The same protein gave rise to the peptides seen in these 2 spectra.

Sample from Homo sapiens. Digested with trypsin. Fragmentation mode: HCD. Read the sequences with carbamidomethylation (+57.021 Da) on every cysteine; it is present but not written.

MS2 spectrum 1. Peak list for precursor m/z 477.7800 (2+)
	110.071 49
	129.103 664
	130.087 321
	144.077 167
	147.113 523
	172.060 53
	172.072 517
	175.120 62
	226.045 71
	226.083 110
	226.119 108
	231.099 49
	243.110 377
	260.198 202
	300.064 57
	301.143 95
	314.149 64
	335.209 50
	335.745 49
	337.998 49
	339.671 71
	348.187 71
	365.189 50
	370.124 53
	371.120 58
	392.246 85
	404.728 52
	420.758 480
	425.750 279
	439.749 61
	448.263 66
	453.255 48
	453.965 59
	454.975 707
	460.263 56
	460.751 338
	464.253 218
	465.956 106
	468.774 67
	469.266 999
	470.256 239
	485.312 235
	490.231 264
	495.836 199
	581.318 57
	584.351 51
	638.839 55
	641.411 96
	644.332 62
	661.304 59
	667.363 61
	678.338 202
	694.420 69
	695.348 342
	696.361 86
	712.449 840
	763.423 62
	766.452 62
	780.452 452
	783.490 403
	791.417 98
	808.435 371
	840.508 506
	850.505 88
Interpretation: NGAARPQIK (0.99)
Explained peaks: {"y(1)-H2O": 129.103, "y(1)-NH3": 130.087, "a(2)": 144.077, "y(1)": 147.113, "b(2)": 172.072, "b(3)-NH3": 226.083, "PQ internal": 226.119, "b(3)": 243.110, "y(2)": 260.198, "b(4)": 314.149, "b(7)-NH3++": 339.671, "b(7)++": 348.187, "y(7)++": 392.246, "b(8)++": 404.728, "y(8)++": 420.758, "ARPQ internal": 453.255, "precursor-H2O++": 468.774, "precursor-NH3++": 469.266, "b(5)": 470.256, "y(4)": 485.312, "y(5)": 641.411, "b(7)-NH3": 678.338, "y(6)": 712.449, "y(7)-NH3": 766.452, "a(8)": 780.452, "y(7)": 783.490, "b(8)-NH3": 791.417, "b(8)": 808.435, "y(8)": 840.508}

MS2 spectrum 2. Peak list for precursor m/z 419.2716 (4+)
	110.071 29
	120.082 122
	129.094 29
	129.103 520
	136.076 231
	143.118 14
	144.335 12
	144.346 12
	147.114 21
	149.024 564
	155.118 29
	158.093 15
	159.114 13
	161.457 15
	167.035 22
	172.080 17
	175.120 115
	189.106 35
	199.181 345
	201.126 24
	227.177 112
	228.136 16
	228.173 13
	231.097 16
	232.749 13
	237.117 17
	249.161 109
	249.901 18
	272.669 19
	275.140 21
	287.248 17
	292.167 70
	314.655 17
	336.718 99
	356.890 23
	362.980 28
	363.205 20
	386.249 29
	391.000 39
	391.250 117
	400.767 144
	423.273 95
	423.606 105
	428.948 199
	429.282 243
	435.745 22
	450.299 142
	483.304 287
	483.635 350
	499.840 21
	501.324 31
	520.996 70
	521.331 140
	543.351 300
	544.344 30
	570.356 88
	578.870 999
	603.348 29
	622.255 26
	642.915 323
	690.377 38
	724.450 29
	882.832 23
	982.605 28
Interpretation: LLYKASVVKKAAARR (0.99)
Explained peaks: {"imm(Y)": 136.076, "y(1)-NH3": 158.093, "y(1)": 175.120, "a(2)": 199.181, "b(2)": 227.177, "VK internal": 228.173, "y(5)++": 272.669, "YK internal": 292.167, "y(6)++": 336.718, "YKA internal": 363.205, "y(11)+++": 386.249, "y(14)++++": 391.000, "y(7)++": 400.767, "y(12)+++": 428.948, "y(12)+++ 13C": 429.282, "y(8)++": 450.299, "y(13)+++": 483.304, "y(13)+++ 13C": 483.635, "y(9)++": 499.840, "y(14)+++": 520.996, "y(10)++": 543.351, "y(11)-NH3++": 570.356, "y(11)++": 578.870, "y(12)++": 642.915, "y(13)++": 724.450}

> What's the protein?
Sphingomyelin phosphodiesterase 3 (SMPD3, Q9NY59).

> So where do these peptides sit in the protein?
NGAARPQIK (160-168), LLYKASVVKKAAARR (323-337).

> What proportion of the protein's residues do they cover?
4%, that is 24 of 655 residues.